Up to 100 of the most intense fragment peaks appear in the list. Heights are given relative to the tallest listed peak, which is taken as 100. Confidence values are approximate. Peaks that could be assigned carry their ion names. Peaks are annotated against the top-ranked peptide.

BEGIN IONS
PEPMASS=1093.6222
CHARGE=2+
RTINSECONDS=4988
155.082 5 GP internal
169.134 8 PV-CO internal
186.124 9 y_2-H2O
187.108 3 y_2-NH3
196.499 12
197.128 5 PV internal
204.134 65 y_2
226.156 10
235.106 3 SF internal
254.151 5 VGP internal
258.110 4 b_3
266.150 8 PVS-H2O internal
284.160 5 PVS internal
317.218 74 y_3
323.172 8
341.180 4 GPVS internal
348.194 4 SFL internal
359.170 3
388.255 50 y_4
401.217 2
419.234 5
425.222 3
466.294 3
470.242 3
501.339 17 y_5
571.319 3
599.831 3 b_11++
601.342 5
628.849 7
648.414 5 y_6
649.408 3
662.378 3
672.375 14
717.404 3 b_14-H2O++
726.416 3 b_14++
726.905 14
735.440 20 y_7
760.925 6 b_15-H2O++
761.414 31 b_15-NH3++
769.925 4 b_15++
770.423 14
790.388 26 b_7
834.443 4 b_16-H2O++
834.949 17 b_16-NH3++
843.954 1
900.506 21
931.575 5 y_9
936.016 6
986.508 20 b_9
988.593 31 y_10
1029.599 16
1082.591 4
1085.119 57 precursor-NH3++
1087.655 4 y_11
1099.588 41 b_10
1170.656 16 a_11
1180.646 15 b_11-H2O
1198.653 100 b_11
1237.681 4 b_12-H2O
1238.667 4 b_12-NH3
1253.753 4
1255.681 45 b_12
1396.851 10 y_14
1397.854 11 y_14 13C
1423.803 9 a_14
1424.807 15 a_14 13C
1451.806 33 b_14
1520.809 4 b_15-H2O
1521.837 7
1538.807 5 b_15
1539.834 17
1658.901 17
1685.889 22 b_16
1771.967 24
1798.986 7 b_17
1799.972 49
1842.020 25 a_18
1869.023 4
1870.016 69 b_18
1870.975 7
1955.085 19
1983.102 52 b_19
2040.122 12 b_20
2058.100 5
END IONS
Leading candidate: EAGFQTRPVLVGPVSFLALGK
Confidence in the match: very high
PTMs: none
Chemical formula: C102H164N26O27
Calculated mass: 2185.2259 Da
Precursor error: +1.8 ppm
Explained intensity: 76%
Backbone bonds with an ion: 13 of 20
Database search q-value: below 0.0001
Protein's organism: Sordaria macrospora
Precursor neutral mass: 2185.230 Da
Order not fixed by the main ion series: E1-G3, F4-R7, P8-V9, P13-V14

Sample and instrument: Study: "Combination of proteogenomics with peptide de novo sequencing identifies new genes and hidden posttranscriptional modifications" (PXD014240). Taxon: Sordaria macrospora. Proteogenomics study refining the genome annotation of the model fungus Sordaria macrospora by combining database searches, six-frame translation and de novo peptide sequencing. Wild-type mycelium was grown in different media (BMM, CM, SWG) and for different times (2 to 7 days) to cover developmental and physiological states, including detection of A-to-I RNA editing events. Conditions of this sample: strain: R19027 (wild type); genotype: wild type; genome: PRJNA391581; material: mycelium; time: 7 days; medium: BMM liquid medium; method: trypsin digestion, pH 8. The digesting enzyme was trypsin.